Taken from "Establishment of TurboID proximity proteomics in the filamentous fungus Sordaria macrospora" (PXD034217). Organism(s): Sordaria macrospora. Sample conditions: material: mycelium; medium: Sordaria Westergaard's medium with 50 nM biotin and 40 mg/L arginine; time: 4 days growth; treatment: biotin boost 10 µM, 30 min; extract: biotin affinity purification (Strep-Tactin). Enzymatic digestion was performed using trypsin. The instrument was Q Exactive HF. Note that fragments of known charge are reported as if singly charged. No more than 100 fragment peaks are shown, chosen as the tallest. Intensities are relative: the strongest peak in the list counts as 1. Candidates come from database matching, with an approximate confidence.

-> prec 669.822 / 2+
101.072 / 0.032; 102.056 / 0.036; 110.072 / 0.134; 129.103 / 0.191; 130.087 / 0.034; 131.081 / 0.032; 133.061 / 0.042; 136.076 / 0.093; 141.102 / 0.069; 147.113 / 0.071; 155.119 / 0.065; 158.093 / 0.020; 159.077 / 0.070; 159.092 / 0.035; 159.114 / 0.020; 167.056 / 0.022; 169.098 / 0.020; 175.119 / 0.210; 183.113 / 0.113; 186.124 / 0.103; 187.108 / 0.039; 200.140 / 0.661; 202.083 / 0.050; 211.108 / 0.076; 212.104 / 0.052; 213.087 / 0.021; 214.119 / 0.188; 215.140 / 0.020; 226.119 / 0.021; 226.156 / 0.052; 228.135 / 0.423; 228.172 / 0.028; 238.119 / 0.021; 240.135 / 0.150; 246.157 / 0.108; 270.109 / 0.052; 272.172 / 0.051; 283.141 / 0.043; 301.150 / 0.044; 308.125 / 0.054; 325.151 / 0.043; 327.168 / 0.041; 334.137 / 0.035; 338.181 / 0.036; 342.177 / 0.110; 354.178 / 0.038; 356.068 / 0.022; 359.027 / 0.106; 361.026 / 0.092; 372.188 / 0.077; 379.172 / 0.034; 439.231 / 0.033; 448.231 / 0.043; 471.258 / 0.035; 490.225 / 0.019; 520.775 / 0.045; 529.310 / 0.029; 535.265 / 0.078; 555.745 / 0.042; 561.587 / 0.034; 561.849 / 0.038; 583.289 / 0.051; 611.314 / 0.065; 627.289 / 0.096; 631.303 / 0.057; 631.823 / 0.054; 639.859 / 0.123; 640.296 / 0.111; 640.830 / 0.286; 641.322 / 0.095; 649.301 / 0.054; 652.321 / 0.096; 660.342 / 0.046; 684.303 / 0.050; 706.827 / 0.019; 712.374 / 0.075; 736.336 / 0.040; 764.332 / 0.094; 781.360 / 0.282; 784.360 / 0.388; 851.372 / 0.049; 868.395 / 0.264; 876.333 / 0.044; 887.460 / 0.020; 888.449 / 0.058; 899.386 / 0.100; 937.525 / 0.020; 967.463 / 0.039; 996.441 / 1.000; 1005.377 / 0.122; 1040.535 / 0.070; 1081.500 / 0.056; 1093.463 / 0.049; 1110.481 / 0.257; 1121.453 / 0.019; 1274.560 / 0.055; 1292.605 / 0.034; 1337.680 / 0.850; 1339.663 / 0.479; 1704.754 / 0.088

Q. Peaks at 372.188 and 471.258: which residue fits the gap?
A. The gap comes to 99.070. The residue that fits is valine (V), residue mass 99.068.

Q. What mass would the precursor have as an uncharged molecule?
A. M = (m/z − 1.00728) × 2 = 1337.629 Da.

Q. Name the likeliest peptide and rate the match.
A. ASVNVSPGHGVSNN (prob. 0.99)

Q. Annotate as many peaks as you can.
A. 110.072 = imm. H | 131.081 = a2 | 133.061 = y1 | 159.077 = b2 | 240.135 = b3-H2O | 334.137 = y3 | 354.178 = b4-H2O | 372.188 = b4 | 471.258 = b5 | 490.225 = y5 | 627.289 = y6 | 684.303 = y7 | 764.332 = y8-NH3 | 781.360 = y8 | 851.372 = y9-NH3 | 868.395 = y9 | 967.463 = y10 | 1081.500 = y11

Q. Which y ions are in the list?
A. y1, y3, y5, y6, y7, y8, y9, y10 and y11.